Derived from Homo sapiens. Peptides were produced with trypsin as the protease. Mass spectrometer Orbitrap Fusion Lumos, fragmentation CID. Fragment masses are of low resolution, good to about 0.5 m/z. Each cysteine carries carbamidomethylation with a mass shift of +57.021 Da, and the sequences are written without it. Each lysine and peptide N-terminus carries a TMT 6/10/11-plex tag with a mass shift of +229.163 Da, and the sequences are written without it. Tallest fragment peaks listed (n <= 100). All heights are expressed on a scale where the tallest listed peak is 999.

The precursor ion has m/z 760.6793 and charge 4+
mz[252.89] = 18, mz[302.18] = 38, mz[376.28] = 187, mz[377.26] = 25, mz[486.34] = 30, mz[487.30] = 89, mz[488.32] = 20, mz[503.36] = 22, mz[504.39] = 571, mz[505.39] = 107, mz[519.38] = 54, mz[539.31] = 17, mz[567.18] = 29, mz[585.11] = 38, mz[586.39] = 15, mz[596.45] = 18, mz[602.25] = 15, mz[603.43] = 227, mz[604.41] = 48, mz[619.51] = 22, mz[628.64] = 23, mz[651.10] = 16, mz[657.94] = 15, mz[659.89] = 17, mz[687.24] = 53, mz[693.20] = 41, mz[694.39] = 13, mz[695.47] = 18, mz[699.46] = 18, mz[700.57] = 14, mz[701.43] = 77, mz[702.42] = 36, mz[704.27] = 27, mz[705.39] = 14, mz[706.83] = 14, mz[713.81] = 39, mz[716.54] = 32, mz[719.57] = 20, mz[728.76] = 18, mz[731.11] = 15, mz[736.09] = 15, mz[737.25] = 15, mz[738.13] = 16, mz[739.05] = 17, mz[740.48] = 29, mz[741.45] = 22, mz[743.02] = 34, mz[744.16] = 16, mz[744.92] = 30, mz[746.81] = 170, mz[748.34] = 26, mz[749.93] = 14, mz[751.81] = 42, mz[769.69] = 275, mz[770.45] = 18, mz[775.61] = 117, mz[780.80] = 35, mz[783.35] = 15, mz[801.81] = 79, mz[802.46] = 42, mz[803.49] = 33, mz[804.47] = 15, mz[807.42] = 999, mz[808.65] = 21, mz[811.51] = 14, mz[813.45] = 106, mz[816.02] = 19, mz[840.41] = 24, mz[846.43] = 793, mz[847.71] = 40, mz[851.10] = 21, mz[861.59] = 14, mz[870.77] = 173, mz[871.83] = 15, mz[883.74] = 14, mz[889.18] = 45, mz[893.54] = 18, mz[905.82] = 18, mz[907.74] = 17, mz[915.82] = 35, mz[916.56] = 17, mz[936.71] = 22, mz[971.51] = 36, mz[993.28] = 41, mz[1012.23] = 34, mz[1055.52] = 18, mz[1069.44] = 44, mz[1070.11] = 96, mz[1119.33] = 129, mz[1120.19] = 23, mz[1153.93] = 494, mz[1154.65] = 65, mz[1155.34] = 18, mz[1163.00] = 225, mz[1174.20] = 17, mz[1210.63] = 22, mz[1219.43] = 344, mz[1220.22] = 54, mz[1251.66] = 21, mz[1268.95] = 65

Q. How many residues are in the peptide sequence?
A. Peptide length = 24 residues.

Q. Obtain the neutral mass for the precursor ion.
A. Multiplying (m/z − 1.00728) by 4 gives a neutral mass of 3038.688 Da.

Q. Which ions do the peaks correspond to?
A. [(504.39, "y2"), (1153.93, "b20-H2O 2+"), (1219.43, "b21 2+"), (603.43, "y3"), (1163.00, "b20 2+"), (376.28, "y1"), (870.77, "b15 2+"), (1119.33, "b19 2+"), (505.39, "y2 isotope"), (487.30, "y2-NH3"), (701.43, "b5"), (1268.95, "b22 2+"), (604.41, "y3 isotope"), (993.28, "y15 2+"), (702.42, "b5 isotope"), (1012.23, "b17 2+"), (716.54, "y4"), (486.34, "y2-H2O"), (377.26, "y1 isotope"), (936.71, "y14 2+"), (488.32, "y2-NH3 isotope")]

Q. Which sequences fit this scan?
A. VGSEVPGTVISFVTHPWDVSLVQK (confidence 0.99)

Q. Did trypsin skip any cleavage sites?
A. No site was missed.

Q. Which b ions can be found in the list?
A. b5, b15, b17, b19, b20, b21 and b22.

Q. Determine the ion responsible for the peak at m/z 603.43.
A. The peak at m/z 603.43 is y3: the last 3 residues (VQK), charge 1+.

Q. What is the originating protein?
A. Probable ATP-dependent RNA helicase DDX28 (DDX28, Q9NUL7), residues 491 to 514.